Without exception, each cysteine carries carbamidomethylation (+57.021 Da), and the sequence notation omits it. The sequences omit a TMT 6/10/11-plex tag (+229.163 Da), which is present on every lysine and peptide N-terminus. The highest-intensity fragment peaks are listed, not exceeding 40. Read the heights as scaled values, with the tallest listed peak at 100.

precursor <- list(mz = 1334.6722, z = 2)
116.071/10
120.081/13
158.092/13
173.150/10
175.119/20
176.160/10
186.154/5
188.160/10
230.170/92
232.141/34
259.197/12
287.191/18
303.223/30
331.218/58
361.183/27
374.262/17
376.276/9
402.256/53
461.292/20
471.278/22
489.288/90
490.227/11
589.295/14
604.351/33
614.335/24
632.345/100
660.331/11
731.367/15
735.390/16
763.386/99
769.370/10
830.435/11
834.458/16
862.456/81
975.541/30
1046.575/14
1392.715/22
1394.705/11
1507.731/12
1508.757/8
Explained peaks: 632.345 = b4, 763.386 = b5, 230.170 = cleaved tag, 489.288 = b3, 862.456 = b6, 331.218 = b1, 402.256 = b2, 232.141 = y2, 604.351 = a4, 303.223 = a1, 975.541 = b7, 361.183 = y3, 614.335 = b4-18, 471.278 = b3-18, 1392.715 = y13, 461.292 = a3, 175.119 = y1, 374.262 = a2, 735.390 = a5, 834.458 = a6, 731.367 = y7, 1046.575 = b8, 589.295 = y5, 120.081 = imm(F), 158.092 = y1-17, 1507.731 = y14, 660.331 = y6, 490.227 = y4, 830.435 = y8
Match: TASE(+14.02)MVLADDNFSTIVAAVEEGR [90%]
Elemental formula: C111[13C]4H187N28[15N]O41S; Bonds covered: 18 of 22; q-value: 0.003; Precursor neutral mass: 2667.330 Da; Order not shown by the fragments: N11-I15

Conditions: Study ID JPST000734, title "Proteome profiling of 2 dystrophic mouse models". Sampled organism(s): Mus musculus. The sample: strain: C57BL/6 background; material: tibialis anterior muscle; health: mixed: healthy and Duchenne muscular dystrophy models; time: 80 weeks of age; multiplexed genotypes: wild type, mdx, mdx52 (3 mice each); fraction: IEF fraction 12. Proteins were subjected to digestion with trypsin. Instrument = Q Exactive; fragmentation = HCD.